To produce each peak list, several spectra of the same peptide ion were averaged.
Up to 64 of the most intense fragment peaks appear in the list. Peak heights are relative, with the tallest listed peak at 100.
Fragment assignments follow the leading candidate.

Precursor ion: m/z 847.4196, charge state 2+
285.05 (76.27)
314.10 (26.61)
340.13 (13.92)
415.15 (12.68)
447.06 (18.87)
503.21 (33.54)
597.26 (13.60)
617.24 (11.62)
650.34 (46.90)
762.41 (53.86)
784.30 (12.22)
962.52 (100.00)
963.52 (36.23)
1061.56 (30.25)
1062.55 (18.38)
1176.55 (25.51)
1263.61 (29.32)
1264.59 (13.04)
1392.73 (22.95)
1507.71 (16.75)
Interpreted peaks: 762.41 y6 | 962.52 y8 | 1061.56 y9 | 1176.55 y10 | 1263.61 y11 | 1392.73 y12 | 1507.71 y13 | 963.52 y8 isotope | 1062.55 y9 isotope | 1264.59 y11 isotope
Candidate peptides:
  WDESDVSLLPEYLK (99%)
PTMs: none; Molecular formula: C78H116N16O26; Theoretical neutral mass: 1692.8247 Da; Intensity explained: 57%; Backbone bonds with an ion: 7 of 13; Taxon: Zea mays; Stretches of unproven order: S7-L8, L9-K14

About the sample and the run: Sample origin: Zea mays. The fragmentation method was HCD. Low-resolution MS/MS; allow 0.5 m/z on fragment masses.